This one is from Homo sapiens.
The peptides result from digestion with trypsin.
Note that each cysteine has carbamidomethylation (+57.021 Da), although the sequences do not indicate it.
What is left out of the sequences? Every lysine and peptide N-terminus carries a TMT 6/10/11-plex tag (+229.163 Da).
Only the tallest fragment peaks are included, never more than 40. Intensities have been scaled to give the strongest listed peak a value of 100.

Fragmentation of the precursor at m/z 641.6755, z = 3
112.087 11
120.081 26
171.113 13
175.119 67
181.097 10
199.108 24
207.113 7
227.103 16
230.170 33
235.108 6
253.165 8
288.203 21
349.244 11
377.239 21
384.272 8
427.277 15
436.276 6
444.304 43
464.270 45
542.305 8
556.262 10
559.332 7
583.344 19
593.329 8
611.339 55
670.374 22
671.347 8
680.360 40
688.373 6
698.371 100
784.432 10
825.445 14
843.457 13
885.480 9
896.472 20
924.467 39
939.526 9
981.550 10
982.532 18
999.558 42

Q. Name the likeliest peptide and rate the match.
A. FSFSPEPTLEDIRR (confident)

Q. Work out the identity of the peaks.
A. [(175.119, "y1+ +R"), (444.304, "y3+ +IR"), (559.332, "y4+ +D"), (688.373, "y5+ +E"), (999.558, "y8+ +PTL"), (377.239, "b1+ +F"), (464.270, "b2+ +S"), (611.339, "b3+ +F"), (698.371, "b4+ +S"), (924.467, "b6+ +PE"), (427.277, "y3-NH3+"), (542.305, "y4-NH3+"), (671.347, "y5-NH3+"), (784.432, "y6-NH3+"), (885.480, "y7-NH3+"), (981.550, "y8-H2O+"), (982.532, "y8-NH3+"), (593.329, "b3-H2O+"), (680.360, "b4-H2O+"), (349.244, "a1+"), (436.276, "a2+"), (583.344, "a3+"), (670.374, "a4+"), (896.472, "a6+"), (171.113, "int PT-CO"), (181.097, "int PT-H2O"), (199.108, "int PT"), (207.113, "int SF-CO"), (227.103, "int PE"), (235.108, "int SF"), (556.262, "int PTLED"), (112.087, "R-NH3 immonium"), (120.081, "F immonium"), (230.170, "intact tag")]

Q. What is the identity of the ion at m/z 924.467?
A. It is b6+ at m/z 924.467: the first 6 residues (FSFSPE), charge 1+.

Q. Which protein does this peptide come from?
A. dCTP pyrophosphatase 1 (DCTPP1, Q9H773), residues 23 to 36.